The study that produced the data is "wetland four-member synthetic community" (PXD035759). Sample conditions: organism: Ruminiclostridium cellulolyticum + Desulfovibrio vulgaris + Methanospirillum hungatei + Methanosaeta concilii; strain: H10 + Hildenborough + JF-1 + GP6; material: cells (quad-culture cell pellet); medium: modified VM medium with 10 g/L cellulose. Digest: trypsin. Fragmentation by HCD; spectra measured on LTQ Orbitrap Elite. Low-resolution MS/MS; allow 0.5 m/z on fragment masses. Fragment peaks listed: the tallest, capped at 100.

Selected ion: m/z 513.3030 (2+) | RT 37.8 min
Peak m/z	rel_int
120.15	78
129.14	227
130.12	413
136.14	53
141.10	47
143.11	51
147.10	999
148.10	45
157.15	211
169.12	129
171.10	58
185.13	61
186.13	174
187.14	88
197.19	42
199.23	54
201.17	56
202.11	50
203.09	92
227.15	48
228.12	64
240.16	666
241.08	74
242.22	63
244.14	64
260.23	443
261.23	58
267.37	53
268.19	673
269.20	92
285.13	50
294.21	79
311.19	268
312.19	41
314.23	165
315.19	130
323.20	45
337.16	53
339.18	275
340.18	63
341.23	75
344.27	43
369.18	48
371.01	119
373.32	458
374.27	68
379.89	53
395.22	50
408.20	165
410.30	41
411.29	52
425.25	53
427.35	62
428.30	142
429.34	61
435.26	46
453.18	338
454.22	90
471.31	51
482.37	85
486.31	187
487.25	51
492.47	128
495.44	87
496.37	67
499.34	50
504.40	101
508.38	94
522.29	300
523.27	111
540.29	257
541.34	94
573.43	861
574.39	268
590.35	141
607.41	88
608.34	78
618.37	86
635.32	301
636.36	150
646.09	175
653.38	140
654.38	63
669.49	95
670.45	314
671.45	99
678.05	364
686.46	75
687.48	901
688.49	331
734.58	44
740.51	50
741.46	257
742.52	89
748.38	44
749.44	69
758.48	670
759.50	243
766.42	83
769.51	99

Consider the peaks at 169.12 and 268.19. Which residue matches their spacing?
Here the gap is 99.07, a match for valine (V) with its residue mass of 99.07.

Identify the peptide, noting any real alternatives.
- [-17.0265]-QGVANSILIK | 99%

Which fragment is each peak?
y1-18 = 129.14, y1-17 = 130.12, a2 = 141.10, y1 = 147.10, b2 = 169.12, a3 = 240.16, y2 = 260.23, b3 = 268.19, a4 = 311.19, b4 = 339.18, y3 = 373.32, y3 iso1 = 374.27, a5 = 425.25, b5-18 = 435.26, b5 = 453.18, b5 iso1 = 454.22, y4 = 486.31, y4 iso1 = 487.25, parent-18(2+) = 504.40, b6-18 = 522.29, b6 = 540.29, b6 iso1 = 541.34, y5 = 573.43, y5 iso1 = 574.39, b7-18 = 635.32, b7 = 653.38, b7 iso1 = 654.38, y6-18 = 669.49, y6 = 687.48, y6 iso1 = 688.49, y7-18 = 740.51, y7-17 = 741.46, y7-17 iso1 = 742.52, b8-18 = 748.38, b8-17 = 749.44, y7 = 758.48, y7 iso1 = 759.50, b8 = 766.42

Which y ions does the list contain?
y1, y2, y3, y4, y5, y6 and y7.

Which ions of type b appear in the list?
b2, b3, b4, b5, b6, b7 and b8.

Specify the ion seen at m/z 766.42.
Ion b8 is the peak at m/z 766.42: the first 8 residues (QGVANSIL), charge 1+.

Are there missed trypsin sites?
Missed cleavages: none.